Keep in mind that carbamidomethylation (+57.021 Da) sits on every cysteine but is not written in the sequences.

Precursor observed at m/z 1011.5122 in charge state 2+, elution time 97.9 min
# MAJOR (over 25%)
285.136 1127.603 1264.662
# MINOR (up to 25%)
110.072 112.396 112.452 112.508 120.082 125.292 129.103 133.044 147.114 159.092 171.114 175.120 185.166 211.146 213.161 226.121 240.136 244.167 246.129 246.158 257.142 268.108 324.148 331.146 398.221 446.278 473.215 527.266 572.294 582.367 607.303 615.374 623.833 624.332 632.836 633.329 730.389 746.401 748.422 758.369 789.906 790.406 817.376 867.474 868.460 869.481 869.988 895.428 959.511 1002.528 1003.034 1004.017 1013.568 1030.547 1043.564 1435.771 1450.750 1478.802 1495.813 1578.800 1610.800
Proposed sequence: VACIGAWHPANVNWTVAR
Certainty: 99%
PTMs: only the fixed ones | Formula: C91H136N28O23S | Protein's organism: Candida albicans | Residues the ladder does not order: V1-A2, G5-A6, N11-V12, N13-W14, T15-V16
Labelled peaks: 110.072 is immonium H; 133.044 is immonium C(cam); 159.092 is immonium W; 171.114 is b2; 175.120 is y1; 246.158 is y2; 324.148 is int. WH; 331.146 is b3; 446.278 is y4; 572.294 is b6; 623.833 is y11-H2O 2+; 632.836 is y11 2+; 746.401 is y6; 758.369 is b7; 789.906 is y14 2+; 790.406 is y14 2+ isotope; 895.428 is b8; 959.511 is y8; 1030.547 is y9; 1127.603 is y10; 1264.662 is y11; 1450.750 is y12; 1578.800 is y14

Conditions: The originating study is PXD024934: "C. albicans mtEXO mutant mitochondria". The material is from Candida albicans. Peptides were generated by digestion with trypsin. Fragment spectra were generated by HCD and measured on LTQ Orbitrap Elite.